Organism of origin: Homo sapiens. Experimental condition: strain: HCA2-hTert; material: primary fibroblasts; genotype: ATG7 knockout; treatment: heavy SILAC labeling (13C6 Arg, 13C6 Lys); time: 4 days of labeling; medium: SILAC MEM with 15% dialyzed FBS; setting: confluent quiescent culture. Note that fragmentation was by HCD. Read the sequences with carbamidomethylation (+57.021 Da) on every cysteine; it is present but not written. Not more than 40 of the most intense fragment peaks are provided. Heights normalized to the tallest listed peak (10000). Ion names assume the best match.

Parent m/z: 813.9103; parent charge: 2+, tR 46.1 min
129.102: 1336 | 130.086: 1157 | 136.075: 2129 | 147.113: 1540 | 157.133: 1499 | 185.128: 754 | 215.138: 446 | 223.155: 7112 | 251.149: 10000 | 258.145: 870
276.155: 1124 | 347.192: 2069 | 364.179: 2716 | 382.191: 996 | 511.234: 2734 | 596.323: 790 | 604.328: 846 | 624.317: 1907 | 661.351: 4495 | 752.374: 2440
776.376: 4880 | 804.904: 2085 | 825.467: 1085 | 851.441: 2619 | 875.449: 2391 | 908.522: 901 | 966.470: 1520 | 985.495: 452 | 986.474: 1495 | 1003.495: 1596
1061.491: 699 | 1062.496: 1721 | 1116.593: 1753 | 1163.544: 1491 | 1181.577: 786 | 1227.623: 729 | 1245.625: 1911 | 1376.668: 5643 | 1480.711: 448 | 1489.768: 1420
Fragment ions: 147.11 = y1 | 276.16 = y2 | 347.19 = y3 | 604.33 = y6 | 661.35 = y7 | 776.38 = y8 | 875.45 = y9 | 1003.50 = y10 | 1116.59 = y11 | 1245.63 = y12 | 1376.67 = y13 | 1489.77 = y14 | 251.15 = b2 | 382.19 = b3 | 511.23 = b4 | 624.32 = b5 | 752.37 = b6 | 851.44 = b7 | 966.47 = b8 | 1480.71 = b14 | 129.10 = y1-H2O | 130.09 = y1-NH3 | 258.15 = y2-H2O | 985.50 = y10-H2O | 986.47 = y10-NH3 | 1227.62 = y12-H2O | 364.18 = b3-H2O | 1062.50 = b10-H2O | 1163.54 = b11-H2O | 223.16 = a2 | 596.32 = a5 | 804.90 = precursor-H2O^2
Best hit: HLMEIQVN(+0.98)GGTVAEK
Est. probability: 99%
Competing matches: none found
Mods: deamidation on N8
Elemental formula: C69H115N19O24S
Monoisotopic mass: 1625.8083 Da
Intensity explained: 90%
Protein match: Large ribosomal subunit protein uL3 (RPL3, P39023)
Position in protein: 179-193
Species: Homo sapiens
Observed mass: 1625.806 Da
Order taken from the database: G10-V12